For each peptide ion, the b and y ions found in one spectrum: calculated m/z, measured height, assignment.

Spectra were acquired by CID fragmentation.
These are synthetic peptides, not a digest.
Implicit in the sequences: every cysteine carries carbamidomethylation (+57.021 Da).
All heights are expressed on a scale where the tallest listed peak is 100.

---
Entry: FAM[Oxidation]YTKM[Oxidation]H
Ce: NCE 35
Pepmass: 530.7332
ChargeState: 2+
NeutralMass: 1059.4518
moz: [156.077,219.113,266.631,303.112,348.163,366.148,421.680,431.207,453.198,457.199,630.259,695.318,758.354,842.354,905.390,913.391]
relInt: [8,11,1,9,3,24,100,17,6,42,10,60,7,24,20,1]
assignment: ["y1","b2","y4(2+)","y2","y5(2+)","b3","y6(2+)","y3","b7(2+)","y7(2+)","b5","y5","b6","y6","b7","y7"]

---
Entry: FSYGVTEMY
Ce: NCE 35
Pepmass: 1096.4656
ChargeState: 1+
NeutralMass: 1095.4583
moz: [442.164,455.193,543.212,554.261,642.280,655.309,699.302,784.351,862.365,915.392,949.397]
relInt: [2,17,10,16,4,11,8,42,36,100,1]
assignment: ["y3","b4","y4","b5","y5","b6","y6","b7","y7","b8","y8"]

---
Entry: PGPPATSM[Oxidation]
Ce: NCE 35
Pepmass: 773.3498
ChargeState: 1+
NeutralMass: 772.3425
moz: [349.187,420.224,521.272,522.223,608.304,619.276,676.297]
relInt: [4,8,13,5,11,100,5]
assignment: ["b4","b5","b6","y5","b7","y6","y7"]